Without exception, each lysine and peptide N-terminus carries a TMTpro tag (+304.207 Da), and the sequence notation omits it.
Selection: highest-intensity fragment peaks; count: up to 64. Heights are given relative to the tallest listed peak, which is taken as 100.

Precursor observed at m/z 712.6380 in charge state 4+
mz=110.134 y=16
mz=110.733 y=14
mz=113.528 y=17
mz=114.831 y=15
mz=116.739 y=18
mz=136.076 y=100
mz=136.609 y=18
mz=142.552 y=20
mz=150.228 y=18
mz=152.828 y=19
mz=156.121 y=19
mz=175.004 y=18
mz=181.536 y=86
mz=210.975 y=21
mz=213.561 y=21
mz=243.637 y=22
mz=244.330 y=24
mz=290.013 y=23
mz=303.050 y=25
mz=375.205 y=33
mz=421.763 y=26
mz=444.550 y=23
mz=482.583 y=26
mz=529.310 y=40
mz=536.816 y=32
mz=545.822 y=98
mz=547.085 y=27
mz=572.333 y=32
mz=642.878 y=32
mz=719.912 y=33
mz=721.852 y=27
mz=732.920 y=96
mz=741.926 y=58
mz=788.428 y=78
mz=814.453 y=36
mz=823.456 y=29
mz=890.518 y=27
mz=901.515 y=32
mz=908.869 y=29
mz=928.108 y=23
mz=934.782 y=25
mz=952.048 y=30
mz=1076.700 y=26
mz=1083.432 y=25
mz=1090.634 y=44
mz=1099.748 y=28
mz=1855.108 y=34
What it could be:
1. RPLGNFTPPPTYAETLSTAPVASR | probable, 90%
Chemical formula: C122[13C]7H204N32[15N]2O38; Error: -0.8 ppm; Matched intensity: 45%; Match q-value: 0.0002; Organism: Mus musculus; Observed mass: 2846.523 Da; Residues whose order the peaks leave open: R1-N5, F6-T7, P10-T11, A13-T15, S17-A19, P20-R24
Annotation:
mz=110.134 y=16 annotation=none
mz=110.733 y=14 annotation=none
mz=113.528 y=17 annotation=none
mz=114.831 y=15 annotation=none
mz=116.739 y=18 annotation=none
mz=136.076 y=100 annotation=imm. Y
mz=136.609 y=18 annotation=none
mz=142.552 y=20 annotation=none
mz=150.228 y=18 annotation=none
mz=152.828 y=19 annotation=none
mz=156.121 y=19 annotation=none
mz=175.004 y=18 annotation=none
mz=181.536 y=86 annotation=none
mz=210.975 y=21 annotation=none
mz=213.561 y=21 annotation=none
mz=243.637 y=22 annotation=none
mz=244.330 y=24 annotation=none
mz=290.013 y=23 annotation=none
mz=303.050 y=25 annotation=none
mz=375.205 y=33 annotation=none
mz=421.763 y=26 annotation=b5++
mz=444.550 y=23 annotation=none
mz=482.583 y=26 annotation=none
mz=529.310 y=40 annotation=y5+
mz=536.816 y=32 annotation=b7-H2O++
mz=545.822 y=98 annotation=b7++
mz=547.085 y=27 annotation=none
mz=572.333 y=32 annotation=none
mz=642.878 y=32 annotation=b9++
mz=719.912 y=33 annotation=none
mz=721.852 y=27 annotation=none
mz=732.920 y=96 annotation=b11-H2O++
mz=741.926 y=58 annotation=b11++
mz=788.428 y=78 annotation=y8+
mz=814.453 y=36 annotation=b12-H2O++
mz=823.456 y=29 annotation=b12++
mz=890.518 y=27 annotation=none
mz=901.515 y=32 annotation=y9+
mz=908.869 y=29 annotation=none
mz=928.108 y=23 annotation=none
mz=934.782 y=25 annotation=none
mz=952.048 y=30 annotation=none
mz=1076.700 y=26 annotation=none
mz=1083.432 y=25 annotation=none
mz=1090.634 y=44 annotation=b7+
mz=1099.748 y=28 annotation=none
mz=1855.108 y=34 annotation=none

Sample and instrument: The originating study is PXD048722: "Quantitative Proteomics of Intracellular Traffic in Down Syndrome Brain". Source organism: Mus musculus. Conditions of this sample: strain: Ts65Dn x B6C3F1 offspring; material: cerebral cortex synaptic fraction; extract: Triton-insoluble synaptic fraction. The sample was digested using trypsin. The mass spectrometer used for acquisition was Orbitrap Fusion.